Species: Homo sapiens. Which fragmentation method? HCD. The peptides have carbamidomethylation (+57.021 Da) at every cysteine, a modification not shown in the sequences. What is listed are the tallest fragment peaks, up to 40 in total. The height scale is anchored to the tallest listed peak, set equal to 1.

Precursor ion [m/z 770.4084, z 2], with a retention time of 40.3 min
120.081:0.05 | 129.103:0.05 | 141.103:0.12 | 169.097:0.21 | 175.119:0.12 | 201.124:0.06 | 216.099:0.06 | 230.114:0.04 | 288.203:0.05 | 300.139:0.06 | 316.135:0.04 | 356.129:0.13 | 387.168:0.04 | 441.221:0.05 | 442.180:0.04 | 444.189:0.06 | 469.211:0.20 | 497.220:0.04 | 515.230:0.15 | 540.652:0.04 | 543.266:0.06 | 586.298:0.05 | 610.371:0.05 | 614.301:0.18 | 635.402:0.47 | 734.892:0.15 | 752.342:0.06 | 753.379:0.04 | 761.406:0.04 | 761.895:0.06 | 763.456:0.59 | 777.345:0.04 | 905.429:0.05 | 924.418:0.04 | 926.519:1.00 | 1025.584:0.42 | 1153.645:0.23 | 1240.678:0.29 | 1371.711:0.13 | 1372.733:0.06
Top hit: APMSQVYGAPHLLR
Probability: 99%
Other candidates: n/a
Modifications: none
Formula: C69H110N20O18S
Monoisotopic mass: 1538.8028 Da
Precursor error: -0.3 ppm
Annotated peaks: 141.103 a2, 169.097 b2, 175.119 y1, 216.099 internal-SQ, 288.203 y2, 300.139 b3, 316.135 internal-PMS, 387.168 b4, 444.189 internal-PMSQ, 497.220 b5-H2O, 515.230 b5, 586.298 a6, 614.301 b6, 635.402 y5, 734.892 y13++, 761.406 parent-H2O++, 761.895 parent-NH3++, 763.456 y7, 777.345 b7, 905.429 b9, 926.519 y8, 1025.584 y9, 1153.645 y10, 1240.678 y11, 1371.711 y12